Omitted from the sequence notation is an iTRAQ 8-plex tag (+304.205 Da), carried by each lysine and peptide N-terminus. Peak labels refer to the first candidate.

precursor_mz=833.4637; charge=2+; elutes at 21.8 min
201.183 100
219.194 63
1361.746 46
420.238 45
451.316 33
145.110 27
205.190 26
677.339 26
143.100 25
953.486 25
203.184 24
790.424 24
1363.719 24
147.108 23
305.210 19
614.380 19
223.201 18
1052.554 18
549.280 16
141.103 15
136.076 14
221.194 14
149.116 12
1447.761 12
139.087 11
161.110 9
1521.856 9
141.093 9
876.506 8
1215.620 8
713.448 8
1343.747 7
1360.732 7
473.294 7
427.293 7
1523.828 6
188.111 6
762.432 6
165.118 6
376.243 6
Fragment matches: b1+ = 420.238 | y1+ = 451.316 | b3+ = 677.339 | b5+ = 953.486 | b4+ = 790.424 | tag ion = 305.210 | y2+ = 614.380 | b6+ = 1052.554 | b2+ = 549.280 | imm(Y) = 136.076 | y4+ = 876.506 | b7+ = 1215.620 | y3+ = 713.448 | a4+ = 762.432
Matches:
* DEQLYVYK - almost certain
Mods: only the fixed ones | Elemental formula: C63[13C]14H120N16[15N]2O22 | Monoisotopic mass: 1664.9235 Da | Intensity explained: 34% | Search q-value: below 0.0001 | Species: Acanthochromis polyacanthus | Measured neutral mass: 1664.913 Da | Stretches of unproven order: none

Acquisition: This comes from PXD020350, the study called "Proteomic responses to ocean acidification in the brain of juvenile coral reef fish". Sample: Acanthochromis polyacanthus. The sample: material: whole brain; time: juvenile, 5 weeks old; extract: protein, tryptic peptides, SCX fractionated; mixed channels: control and elevated CO2 (short-term, long-term, inter-generational) for sensitive and tolerant parental phenotypes. Digestion: trypsin. The peptides were measured on Q Exactive HF.